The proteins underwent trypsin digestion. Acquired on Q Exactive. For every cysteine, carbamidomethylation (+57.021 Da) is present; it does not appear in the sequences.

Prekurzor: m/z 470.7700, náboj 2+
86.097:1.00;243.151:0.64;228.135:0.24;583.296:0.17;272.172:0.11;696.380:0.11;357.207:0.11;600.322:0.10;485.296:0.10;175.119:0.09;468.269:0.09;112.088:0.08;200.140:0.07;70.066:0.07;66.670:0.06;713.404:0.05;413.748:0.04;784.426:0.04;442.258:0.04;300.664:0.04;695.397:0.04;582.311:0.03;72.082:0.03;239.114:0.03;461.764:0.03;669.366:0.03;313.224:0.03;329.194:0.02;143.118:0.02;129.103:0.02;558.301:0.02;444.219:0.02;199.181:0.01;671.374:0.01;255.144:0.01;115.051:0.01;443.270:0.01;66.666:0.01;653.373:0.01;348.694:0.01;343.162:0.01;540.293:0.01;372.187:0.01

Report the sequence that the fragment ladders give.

The precursor ion (m/z 470.7700, charge 2+) has a neutral mass of 939.525 Da.

Series: y; read from: C-terminus; start: water plus a proton (19.018):
y1 175.119: +156.101 = R
y2 272.172: +97.053 = P
y4 485.296: +213.124 = a gap that fits G + R, or N + V (order open)
y5 600.322: +115.026 = D
y6 713.404: +113.082 = L/I
End of the y ladder to MH+: 227.13 = a gap that fits A + R, or L/I + N, or Q + V (order open)

The b series goes from the N-terminus, and its starting value is a proton (1.007):
b ion 115.051: +114.044 = possibly N, or G + G
b ion 228.135: +113.084 = L/I
b ion 669.366: +441.231 = a gap that this step does not resolve
From the last b ion up to MH+ less water: 253.16 = a gap that fits P + R (order open)

Sequence with mass gaps: <gap 114.044>LLD<gap 213.124>PR. Any L could be I.

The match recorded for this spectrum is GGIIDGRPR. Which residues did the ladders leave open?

Gap 114.044 -> GG (114.043)
Gap 213.124 -> GR (213.123)
The peptide's calculated mass is 939.525 Da.

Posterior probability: 0.99
Annotated peaks: y1 (175.12), y2 (272.17), y4 (485.30), y4(2+) (243.15), y5 (600.32), y5(2+) (300.66), y6 (713.40), y6(2+) (357.21), y7(2+) (413.75), y8(2+) (442.26), b2 (115.05), b3 (228.14), b7 (669.37), y2-NH3 (255.14), y4-NH3 (468.27), y5-H2O (582.31), y5-NH3 (583.30), y6-H2O (695.40), y6-NH3 (696.38), y6-NH3(2+) (348.69), a3 (200.14), prec-H2O(2+) (461.76), P immonium (70.07), L/I immonium (86.10), R-NH3 immonium (112.09)